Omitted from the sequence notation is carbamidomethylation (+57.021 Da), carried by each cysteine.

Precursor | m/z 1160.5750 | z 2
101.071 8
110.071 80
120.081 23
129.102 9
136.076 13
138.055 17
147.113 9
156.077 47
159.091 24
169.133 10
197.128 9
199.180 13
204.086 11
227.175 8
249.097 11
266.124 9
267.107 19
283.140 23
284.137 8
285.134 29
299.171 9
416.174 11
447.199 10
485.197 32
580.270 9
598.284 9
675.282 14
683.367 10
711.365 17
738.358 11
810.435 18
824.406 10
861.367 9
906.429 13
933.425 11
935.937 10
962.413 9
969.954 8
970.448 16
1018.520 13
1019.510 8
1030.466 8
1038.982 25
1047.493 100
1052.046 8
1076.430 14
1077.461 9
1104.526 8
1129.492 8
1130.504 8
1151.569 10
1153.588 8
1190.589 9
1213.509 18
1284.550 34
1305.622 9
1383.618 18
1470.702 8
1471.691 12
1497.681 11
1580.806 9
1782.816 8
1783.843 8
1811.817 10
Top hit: LLPGQSDLLVAHNTWNNYQH (secure)
Elemental formula: C104H154N30O31 | Calculated mass: 2319.1396 Da | Error: -1.8 ppm | Matched intensity: 60% | Protein's organism: Homo sapiens | Neutral mass: 2319.135 Da | Order not fixed by the main ion series: P3-G4, S6-D7, H12-N13
Annotation: 156.077 y1 | 284.137 y2 | 447.199 y3 | 675.282 y5 | 861.367 y6 | 962.413 y7 | 1213.509 y9 | 1284.550 y10 | 1383.618 y11 | 906.429 y15++ | 970.448 y16++ | 1047.493 y18++ | 227.175 b2 | 711.365 b7 | 266.124 y2-H2O | 267.107 y2-NH3 | 1038.982 y18-NH3++ | 199.180 a2 | 683.367 a7 | 1151.569 p-H2O++ | 283.140 int PGQ | 485.197 int PGQSD | 598.284 int PGQSDL | 101.071 imm(Q) | 110.071 imm(H) | 136.076 imm(Y) | 159.091 imm(W)

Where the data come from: Organism of origin: Homo sapiens. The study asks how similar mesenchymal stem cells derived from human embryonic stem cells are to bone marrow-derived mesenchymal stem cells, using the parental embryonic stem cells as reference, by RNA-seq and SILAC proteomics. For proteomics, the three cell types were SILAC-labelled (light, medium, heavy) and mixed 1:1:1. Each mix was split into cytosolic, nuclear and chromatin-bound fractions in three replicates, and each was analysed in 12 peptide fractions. The sample: material: cultured cells; method: SILAC triplex (light, medium, heavy), Q Exactive HCD DDA; mixed cell types: embryonic stem cells, embryonic stem cell-derived MSC, bone marrow-derived MSC; extract: cytosolic protein fraction; fraction: 7. Fragmentation was done with HCD.